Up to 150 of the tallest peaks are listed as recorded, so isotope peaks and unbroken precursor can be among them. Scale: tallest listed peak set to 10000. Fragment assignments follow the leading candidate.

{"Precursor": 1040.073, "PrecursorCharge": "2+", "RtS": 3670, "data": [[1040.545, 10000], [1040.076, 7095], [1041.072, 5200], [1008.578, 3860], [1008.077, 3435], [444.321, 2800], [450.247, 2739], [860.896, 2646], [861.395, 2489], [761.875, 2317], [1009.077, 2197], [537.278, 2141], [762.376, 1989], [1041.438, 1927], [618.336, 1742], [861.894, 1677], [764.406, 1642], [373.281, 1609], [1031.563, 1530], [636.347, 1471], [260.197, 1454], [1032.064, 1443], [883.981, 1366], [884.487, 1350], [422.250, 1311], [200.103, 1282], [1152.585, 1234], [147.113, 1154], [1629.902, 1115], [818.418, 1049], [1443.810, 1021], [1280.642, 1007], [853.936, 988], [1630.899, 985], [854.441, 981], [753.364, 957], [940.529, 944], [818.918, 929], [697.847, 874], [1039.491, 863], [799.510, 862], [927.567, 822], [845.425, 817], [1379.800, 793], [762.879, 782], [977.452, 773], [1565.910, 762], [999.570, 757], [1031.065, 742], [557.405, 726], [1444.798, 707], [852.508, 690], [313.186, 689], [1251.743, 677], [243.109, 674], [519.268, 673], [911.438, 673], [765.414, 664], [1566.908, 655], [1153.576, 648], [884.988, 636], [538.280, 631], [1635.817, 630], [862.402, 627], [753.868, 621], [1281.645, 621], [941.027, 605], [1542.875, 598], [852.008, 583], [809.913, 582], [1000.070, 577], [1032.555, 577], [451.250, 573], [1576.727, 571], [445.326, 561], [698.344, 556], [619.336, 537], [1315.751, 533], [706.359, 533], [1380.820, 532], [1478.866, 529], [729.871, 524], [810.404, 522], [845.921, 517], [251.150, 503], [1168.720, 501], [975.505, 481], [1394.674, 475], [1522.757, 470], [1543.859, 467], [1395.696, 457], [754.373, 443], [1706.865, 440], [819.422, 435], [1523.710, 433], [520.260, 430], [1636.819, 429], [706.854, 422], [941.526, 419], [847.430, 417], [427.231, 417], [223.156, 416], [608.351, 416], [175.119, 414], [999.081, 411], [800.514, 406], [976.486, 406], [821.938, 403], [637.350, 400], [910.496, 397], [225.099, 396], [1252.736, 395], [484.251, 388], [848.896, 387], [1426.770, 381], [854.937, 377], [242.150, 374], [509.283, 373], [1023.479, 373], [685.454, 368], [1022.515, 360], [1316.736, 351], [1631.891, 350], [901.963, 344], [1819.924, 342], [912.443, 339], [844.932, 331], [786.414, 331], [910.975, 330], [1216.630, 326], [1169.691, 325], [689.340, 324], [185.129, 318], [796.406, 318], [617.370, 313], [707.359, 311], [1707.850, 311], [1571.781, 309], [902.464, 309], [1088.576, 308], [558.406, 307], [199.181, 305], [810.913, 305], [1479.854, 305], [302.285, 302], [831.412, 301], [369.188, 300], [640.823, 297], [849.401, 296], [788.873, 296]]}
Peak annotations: {"1040.076": "p 2+", "1008.578": "p-CH4SO 2+ isotope", "1008.077": "p-CH4SO 2+", "444.321": "y4", "450.247": "b4", "761.875": "b13 2+", "1009.077": "p-CH4SO 2+ 2nd isotope", "537.278": "b5", "762.376": "b13 2+ isotope", "618.336": "b6-H2O", "764.406": "b7", "373.281": "y3", "1031.563": "p-NH3 2+", "636.347": "b6", "260.197": "y2", "1032.064": "p-NH3 2+ isotope", "883.981": "y15 2+", "884.487": "y15 2+ isotope", "422.250": "a4", "200.103": "b2", "1152.585": "b10", "147.113": "y1", "1629.902": "y14", "818.418": "b14 2+", "1443.810": "y12", "1280.642": "b11", "853.936": "b15 2+", "1630.899": "y14 isotope", "854.441": "b15 2+ isotope", "753.364": "b13-NH3 2+", "940.529": "y16 2+", "818.918": "b14 2+ isotope", "697.847": "b12 2+", "799.510": "y7", "927.567": "y8", "845.425": "b15-NH3 2+", "1379.800": "y12-CH4SO", "762.879": "b13 2+ 2nd isotope", "1565.910": "y14-CH4SO", "1031.065": "p-H2O 2+", "557.405": "y5", "313.186": "b3", "1251.743": "y11-CH4SO", "243.109": "internal QN", "519.268": "b5-H2O", "911.438": "b8", "765.414": "b7 isotope", "1566.908": "y14-CH4SO isotope", "884.988": "y15 2+ 2nd isotope", "538.280": "b5 isotope", "1635.817": "b14", "753.868": "b13-NH3 2+ isotope", "1281.645": "b11 isotope", "941.027": "y16 2+ isotope", "1542.875": "y13", "809.913": "b14-NH3 2+", "451.250": "b4 isotope", "445.326": "y4 isotope", "698.344": "b12 2+ isotope", "619.336": "b6-H2O isotope", "1315.751": "y11", "1478.866": "y13-CH4SO", "845.921": "b15-NH3 2+ isotope", "251.150": "internal LH", "1168.720": "y10", "975.505": "b9-CH4SO", "1394.674": "b12", "1522.757": "b13", "754.373": "b13-NH3 2+ 2nd isotope", "1706.865": "b15", "819.422": "b14 2+ 2nd isotope", "520.260": "b9 2+", "1636.819": "b14 isotope", "941.526": "y16 2+ 2nd isotope", "427.231": "internal NQIA", "223.156": "internal LH-CO", "608.351": "a6", "800.514": "y7 isotope", "637.350": "b6 isotope", "910.496": "b16 2+", "225.099": "internal HS", "1252.736": "y11-CH4SO isotope", "484.251": "internal QLQN", "1426.770": "y12-NH3", "854.937": "b15 2+ 2nd isotope", "242.150": "internal QL", "509.283": "a5", "685.454": "y6", "1631.891": "y14 2nd isotope", "901.963": "b16-NH3 2+", "1819.924": "b16", "912.443": "b8 isotope", "844.932": "b15-H2O 2+", "689.340": "b12-NH3 2+", "185.129": "internal IA", "902.464": "b16-NH3 2+ isotope", "558.406": "y5 isotope", "640.823": "b11 2+"}
Likeliest peptide: AQLHSVQM[Oxidation]QLQNQIALIK (high, 99%)
Calculated monoisotopic mass: 2078.1306 Da
Explained intensity: 67%
Source protein: Similar to vacuolar protein sorting 24 homolog (Esi_0083_0037, D7G7G8)
Taxon: Ectocarpus siliculosus
Residues whose order the peaks leave open: A1-Q2

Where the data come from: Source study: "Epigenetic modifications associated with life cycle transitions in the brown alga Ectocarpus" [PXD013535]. Taxon: Ectocarpus siliculosus. Recorded for this sample: strain: Ec32; material: histones from isolated nuclei; extract: acid-extracted histones, SDS-PAGE gel band, protease digest. Digestion was done with trypsin. Instrument: Q Exactive HF-X, HCD.